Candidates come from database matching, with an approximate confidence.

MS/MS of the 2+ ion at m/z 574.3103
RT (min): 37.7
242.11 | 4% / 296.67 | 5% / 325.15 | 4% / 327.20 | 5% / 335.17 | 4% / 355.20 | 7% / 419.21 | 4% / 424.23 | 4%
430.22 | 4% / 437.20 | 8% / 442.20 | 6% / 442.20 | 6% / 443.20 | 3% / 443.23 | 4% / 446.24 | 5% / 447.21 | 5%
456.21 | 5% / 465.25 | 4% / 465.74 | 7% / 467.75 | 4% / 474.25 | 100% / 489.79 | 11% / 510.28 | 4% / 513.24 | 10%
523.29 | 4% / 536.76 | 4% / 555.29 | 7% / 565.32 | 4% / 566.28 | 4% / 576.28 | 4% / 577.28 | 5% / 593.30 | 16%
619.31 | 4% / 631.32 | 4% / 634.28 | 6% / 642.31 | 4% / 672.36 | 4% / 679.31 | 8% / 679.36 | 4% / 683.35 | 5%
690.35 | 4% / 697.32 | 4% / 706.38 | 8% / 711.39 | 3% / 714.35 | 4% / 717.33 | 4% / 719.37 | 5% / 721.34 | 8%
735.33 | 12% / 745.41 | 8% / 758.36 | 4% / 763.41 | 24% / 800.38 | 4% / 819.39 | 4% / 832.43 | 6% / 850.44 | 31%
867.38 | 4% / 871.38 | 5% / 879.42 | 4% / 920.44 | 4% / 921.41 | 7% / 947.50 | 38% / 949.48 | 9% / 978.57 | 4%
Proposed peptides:
1) SIPSGIFQGNK: secure, 99%
Modifications: none
Elemental formula: C51H82N14O16
Backbone bonds with an ion: 6 of 10
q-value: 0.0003
Source protein: Adenylosuccinate synthetase (purA, A0A5C6KV26)
Protein's organism: Phocaeicola dorei
Observed mass: 1146.606 Da
Residues whose order the peaks leave open: S1-I2, Q8-K11
Explained peaks:
y_9^2	474.25
y_9	947.50
y_8	850.44
y_7	763.41
y_5	593.30
y_6	706.38
internal IPSG	355.20
y_9-17^2	465.74
y_8-18	832.43
y_4	446.24
b_5-18	424.23
y_5-17	576.28
y_9-18^2	465.25
internal PSG	242.11

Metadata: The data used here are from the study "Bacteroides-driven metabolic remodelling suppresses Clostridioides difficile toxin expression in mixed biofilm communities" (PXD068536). Organism of origin: Phocaeicola dorei CL02T00C15. Protein digestion was performed with trypsin. Mass spectrometer: timsTOF Pro.